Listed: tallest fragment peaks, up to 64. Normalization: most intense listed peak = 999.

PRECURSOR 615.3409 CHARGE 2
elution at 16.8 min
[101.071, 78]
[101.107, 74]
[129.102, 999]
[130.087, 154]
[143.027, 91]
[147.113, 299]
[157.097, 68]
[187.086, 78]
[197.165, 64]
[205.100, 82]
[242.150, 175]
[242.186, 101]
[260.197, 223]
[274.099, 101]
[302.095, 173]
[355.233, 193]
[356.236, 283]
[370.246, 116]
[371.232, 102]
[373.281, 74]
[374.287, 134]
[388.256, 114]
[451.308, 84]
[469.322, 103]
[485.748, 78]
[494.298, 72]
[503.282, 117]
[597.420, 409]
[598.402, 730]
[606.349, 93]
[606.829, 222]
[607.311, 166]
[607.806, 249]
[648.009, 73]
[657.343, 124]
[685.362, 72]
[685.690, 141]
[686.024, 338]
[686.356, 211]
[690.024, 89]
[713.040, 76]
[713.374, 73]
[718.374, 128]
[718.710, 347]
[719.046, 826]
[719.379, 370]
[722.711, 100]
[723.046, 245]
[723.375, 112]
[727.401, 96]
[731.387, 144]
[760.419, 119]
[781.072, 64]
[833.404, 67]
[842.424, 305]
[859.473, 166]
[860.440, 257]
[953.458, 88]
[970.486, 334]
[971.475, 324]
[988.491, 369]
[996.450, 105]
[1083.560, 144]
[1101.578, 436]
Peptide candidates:
1. KLQEDIDQIK: 99%
Modified residues: none
Molecular formula: C53H92N14O19
Calculated monoisotopic mass: 1228.6663 Da
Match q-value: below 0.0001
Fragment annotation: [(147.113, "y1+ +K"), (260.197, "y2+ +I"), (388.256, "y3+ +Q"), (503.282, "y4+ +D"), (731.387, "y6+ +DI"), (860.440, "y7+ +E"), (988.491, "y8+ +Q"), (1101.578, "y9+ +L"), (242.186, "b2+ +KL"), (370.246, "b3+ +Q"), (727.401, "b6+ +EDI"), (842.424, "b7+ +D"), (970.486, "b8+ +Q"), (485.748, "b8++"), (1083.560, "b9+ +I"), (129.102, "y1-H2O+"), (130.087, "y1-NH3+"), (371.232, "y3-NH3+"), (713.374, "y6-H2O+"), (971.475, "y8-NH3+"), (953.458, "b8-NH3+"), (101.107, "a1+"), (606.829, "precursor-NH3++"), (101.071, "immonium Q")]

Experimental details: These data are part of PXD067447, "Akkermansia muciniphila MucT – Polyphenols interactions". The sample was prepared from Akkermansia muciniphila ATCC BAA-835. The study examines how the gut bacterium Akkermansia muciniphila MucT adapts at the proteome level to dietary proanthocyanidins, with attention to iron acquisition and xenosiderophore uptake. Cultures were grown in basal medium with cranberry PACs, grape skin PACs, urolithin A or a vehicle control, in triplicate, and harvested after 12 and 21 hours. Sample conditions: strain: MucT (ATCC BAA-835); material: cells; medium: basal medium; treatment: vehicle control; time: 21 h. Cleaved with trypsin. Instrument: Orbitrap Exploris 480 (fragmentation by HCD).